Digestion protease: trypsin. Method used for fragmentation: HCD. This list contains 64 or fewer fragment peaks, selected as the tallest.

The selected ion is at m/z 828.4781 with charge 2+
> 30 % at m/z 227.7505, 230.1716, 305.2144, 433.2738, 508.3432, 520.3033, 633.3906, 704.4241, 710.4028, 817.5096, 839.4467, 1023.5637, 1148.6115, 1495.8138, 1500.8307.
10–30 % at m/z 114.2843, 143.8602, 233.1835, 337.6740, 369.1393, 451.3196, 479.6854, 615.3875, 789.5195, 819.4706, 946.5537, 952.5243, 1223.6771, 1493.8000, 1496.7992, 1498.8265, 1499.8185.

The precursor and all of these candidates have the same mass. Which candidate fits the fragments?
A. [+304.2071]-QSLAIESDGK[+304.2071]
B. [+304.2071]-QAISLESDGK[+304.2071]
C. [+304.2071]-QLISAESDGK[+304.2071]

A, i.e. [+304.2071]-QSLAIESDGK[+304.2071]. Number of matched b and y ions: 14 for A, 11 for B and 9 for C.

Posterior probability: 99%
Ion assignments:
m/z 451.3196: y1
m/z 508.3432: y2
m/z 710.4028: y4
m/z 839.4467: y5
m/z 952.5243: y6
m/z 1023.5637: y7
m/z 1223.6771: y9
m/z 433.2738: b1
m/z 520.3033: b2
m/z 633.3906: b3
m/z 704.4241: b4
m/z 817.5096: b5
m/z 946.5537: b6
m/z 1148.6115: b8
m/z 615.3875: b3-H2O
m/z 789.5195: a5
m/z 819.4706: prec-H2O++
m/z 305.2144: cleaved tag